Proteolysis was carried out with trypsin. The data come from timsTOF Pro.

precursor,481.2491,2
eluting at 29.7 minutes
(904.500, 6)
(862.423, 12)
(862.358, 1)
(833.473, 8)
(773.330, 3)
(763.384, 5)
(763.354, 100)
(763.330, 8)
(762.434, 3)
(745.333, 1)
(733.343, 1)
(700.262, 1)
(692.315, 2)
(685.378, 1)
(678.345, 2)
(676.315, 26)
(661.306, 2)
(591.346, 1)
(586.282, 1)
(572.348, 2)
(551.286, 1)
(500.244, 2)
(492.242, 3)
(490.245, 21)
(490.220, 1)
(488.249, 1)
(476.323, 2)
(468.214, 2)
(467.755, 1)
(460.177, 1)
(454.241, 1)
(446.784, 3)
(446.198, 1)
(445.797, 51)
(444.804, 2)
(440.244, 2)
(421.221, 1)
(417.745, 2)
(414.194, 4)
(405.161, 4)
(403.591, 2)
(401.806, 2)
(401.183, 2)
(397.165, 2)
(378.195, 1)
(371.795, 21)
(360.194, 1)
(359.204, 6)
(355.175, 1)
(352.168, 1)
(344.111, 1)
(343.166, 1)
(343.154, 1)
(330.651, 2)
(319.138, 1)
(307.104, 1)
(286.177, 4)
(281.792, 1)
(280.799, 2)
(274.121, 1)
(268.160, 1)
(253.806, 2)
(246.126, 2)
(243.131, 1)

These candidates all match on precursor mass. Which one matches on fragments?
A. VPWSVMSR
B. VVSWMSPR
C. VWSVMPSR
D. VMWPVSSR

Option B: VVSWMSPR. In terms of matched b and y ions, the counts are 1 for A, 6 for B, 3 for C and 1 for D.

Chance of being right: 0.99
Fragment ions: 246.126 (internal-SW-CO); 274.121 (internal-SW); 286.177 (b3); 359.204 (y3); 405.161 (internal-SWM); 454.241 (b4-H2O); 490.245 (y4); 676.315 (y5); 763.354 (y6); 862.423 (y7)